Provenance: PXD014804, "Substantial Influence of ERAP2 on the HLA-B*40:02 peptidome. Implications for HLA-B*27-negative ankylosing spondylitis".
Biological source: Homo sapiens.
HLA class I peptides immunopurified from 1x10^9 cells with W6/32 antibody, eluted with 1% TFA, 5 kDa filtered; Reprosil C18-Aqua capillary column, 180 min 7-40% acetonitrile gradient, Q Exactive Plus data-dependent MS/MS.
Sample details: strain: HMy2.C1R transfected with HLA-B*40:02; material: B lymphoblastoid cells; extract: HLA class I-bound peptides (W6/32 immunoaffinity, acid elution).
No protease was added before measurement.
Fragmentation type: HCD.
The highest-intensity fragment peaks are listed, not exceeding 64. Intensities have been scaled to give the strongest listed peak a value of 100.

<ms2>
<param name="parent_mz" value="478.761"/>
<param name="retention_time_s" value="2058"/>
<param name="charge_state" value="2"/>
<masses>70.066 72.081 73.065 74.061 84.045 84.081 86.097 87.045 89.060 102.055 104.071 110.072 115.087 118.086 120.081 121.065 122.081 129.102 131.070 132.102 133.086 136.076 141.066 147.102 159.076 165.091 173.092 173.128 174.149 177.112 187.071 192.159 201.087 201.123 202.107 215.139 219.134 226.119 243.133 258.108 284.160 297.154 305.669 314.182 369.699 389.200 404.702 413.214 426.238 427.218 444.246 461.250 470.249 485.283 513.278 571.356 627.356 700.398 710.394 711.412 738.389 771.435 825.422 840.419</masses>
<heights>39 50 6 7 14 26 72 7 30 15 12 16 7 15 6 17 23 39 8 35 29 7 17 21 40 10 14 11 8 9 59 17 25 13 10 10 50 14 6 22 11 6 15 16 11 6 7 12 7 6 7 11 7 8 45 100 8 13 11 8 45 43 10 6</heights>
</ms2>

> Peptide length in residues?
It has 9 residues.

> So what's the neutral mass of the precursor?
955.507 Da = 2 × (m/z − 1.00728).

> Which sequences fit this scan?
{"VERGAPQSL": "very strong"}

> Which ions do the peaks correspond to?
imm P = 70.066; imm V = 72.081; imm E-H2O = 84.045; imm L/I = 86.097; imm E = 102.055; y1 = 132.102; a2 = 201.123; y2 = 219.134; int(GAP) = 226.119; b6-NH3++ = 297.154; b6++ = 305.669; b7++ = 369.699; b8-NH3++ = 404.702; b8++ = 413.214; y4-H2O = 426.238; y4-NH3 = 427.218; y4 = 444.246; parent-NH3++ = 470.249; a5 = 485.283; b5 = 513.278; y7-H2O = 710.394; b7 = 738.389; b8 = 825.422; y8-NH3 = 840.419